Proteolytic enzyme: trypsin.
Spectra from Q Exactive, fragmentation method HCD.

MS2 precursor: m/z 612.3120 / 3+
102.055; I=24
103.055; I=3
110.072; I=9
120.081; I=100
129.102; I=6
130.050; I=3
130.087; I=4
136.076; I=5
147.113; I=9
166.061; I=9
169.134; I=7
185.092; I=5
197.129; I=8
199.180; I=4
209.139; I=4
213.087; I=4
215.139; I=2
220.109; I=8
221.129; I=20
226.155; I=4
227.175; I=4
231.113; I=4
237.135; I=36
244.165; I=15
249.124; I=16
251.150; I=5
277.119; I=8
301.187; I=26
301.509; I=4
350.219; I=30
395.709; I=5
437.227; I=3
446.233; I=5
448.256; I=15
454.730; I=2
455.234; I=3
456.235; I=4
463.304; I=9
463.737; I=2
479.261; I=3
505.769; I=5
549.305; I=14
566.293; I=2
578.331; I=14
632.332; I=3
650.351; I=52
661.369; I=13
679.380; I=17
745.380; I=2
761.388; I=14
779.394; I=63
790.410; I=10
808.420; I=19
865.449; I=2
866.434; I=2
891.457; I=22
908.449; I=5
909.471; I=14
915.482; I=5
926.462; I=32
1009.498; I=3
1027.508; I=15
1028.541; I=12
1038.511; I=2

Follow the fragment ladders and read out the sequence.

Precursor m/z 612.3120 at 3+ works out to 1833.914 Da neutral mass.

y ions in order from the C-terminus, measured from water plus a proton (19.018):
y1 147.113: +128.095 = K
y2 244.165: +97.052 = P
y3 301.187: +57.022 = G
y4 448.256: +147.069 = F
y5 549.305: +101.049 = T
y6 650.351: +101.046 = T
y7 779.394: +129.043 = E
y8 926.462: +147.068 = F
y9 1027.508: +101.046 = T
Subtract the last y ion from the whole peptide (MH+): 807.41 = residues not identified by this step

The b-ion series, read from the N-terminus, with a start of 1.007 (one proton):
b2 237.135: +236.128 = possibly H + V
b3 350.219: +113.084 = L/I
b4 463.304: +113.085 = L/I
b5 578.331: +115.027 = D
b6 679.380: +101.049 = T
b7 808.420: +129.040 = E
b8 909.471: +101.051 = T

Result: <gap 236.128>LLDTETFETTFGPK, incomplete where a mass is shown. Each L may be isoleucine.

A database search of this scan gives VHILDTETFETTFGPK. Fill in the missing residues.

236.128 = VH (calculated 236.127)
The peptide's calculated mass is 1833.915 Da.

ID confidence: almost certain
Ions assigned:
102.06 → immonium E
110.07 → immonium H
120.08 → immonium F
129.10 → y1-18
130.09 → y1-17
147.11 → y1
199.18 → internal IL-28
209.14 → a2
221.13 → internal TF-28
226.16 → y2-18
227.18 → internal IL
231.11 → internal TF-18
237.14 → b2
244.17 → y2
249.12 → internal TF
251.15 → internal HI
277.12 → internal FE
301.19 → y3
350.22 → b3
395.71 → b7-18^2+
446.23 → b8-18^2+
448.26 → y4
454.73 → y8-18^2+
455.23 → b8^2+
463.30 → b4
463.74 → y8^2+
479.26 → internal HILD
549.31 → y5
578.33 → b5
650.35 → y6
661.37 → b6-18
679.38 → b6
761.39 → y7-18
779.39 → y7
790.41 → b7-18
808.42 → b7
891.46 → b8-18
908.45 → y8-18
909.47 → b8
926.46 → y8
1009.50 → y9-18
1027.51 → y9